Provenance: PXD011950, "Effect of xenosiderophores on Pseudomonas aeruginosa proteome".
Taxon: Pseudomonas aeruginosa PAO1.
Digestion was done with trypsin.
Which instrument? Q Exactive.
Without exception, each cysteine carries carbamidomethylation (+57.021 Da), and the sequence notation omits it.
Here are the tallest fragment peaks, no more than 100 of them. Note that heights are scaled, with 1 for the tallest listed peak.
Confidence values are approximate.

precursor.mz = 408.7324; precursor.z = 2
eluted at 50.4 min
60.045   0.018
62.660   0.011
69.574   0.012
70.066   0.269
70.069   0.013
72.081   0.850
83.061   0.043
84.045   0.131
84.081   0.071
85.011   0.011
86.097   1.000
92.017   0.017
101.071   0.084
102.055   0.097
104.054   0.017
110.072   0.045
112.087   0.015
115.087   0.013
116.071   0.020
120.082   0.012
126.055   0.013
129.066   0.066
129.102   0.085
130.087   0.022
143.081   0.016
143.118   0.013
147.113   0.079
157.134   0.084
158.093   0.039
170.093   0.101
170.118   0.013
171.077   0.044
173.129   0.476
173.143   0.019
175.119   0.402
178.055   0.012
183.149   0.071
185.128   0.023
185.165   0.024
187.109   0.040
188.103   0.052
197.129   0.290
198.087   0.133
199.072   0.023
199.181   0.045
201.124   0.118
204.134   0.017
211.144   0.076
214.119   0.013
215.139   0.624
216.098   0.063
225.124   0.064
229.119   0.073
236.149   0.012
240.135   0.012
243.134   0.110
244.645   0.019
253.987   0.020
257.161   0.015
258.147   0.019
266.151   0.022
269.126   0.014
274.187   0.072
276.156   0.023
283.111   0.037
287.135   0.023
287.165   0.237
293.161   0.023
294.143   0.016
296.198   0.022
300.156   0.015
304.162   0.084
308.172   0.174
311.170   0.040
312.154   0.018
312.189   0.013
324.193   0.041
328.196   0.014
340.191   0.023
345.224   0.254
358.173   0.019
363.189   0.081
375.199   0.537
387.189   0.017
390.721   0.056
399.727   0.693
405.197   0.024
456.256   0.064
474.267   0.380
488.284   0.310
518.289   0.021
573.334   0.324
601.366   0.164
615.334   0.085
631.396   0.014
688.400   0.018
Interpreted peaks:
mz,ion
60.05,immonium S
84.05,immonium E-H2O
86.10,immonium L/I
101.07,a1
102.06,immonium E
112.09,immonium R-NH3
158.09,y1-NH3
175.12,y1
188.10,a2
198.09,b2-H2O
199.07,b2-NH3
216.10,b2
244.65,y4(2+)
287.14,y2-NH3
304.16,y2
311.17,b3-H2O
312.15,b3-NH3
358.17,y3-NH3
375.20,y3
399.73,prec-H2O(2+)
488.28,y4
601.37,y5
688.40,y6
Candidates, best first:
* QSLLAER (99%)
Modified residues: none
Chemical formula: C34H61N11O12
Precursor error: +0.2 ppm
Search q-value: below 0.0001
Protein: Protein PilJ (pilJ, P42257)
Residues: 184-190
Precursor neutral mass: 815.450 Da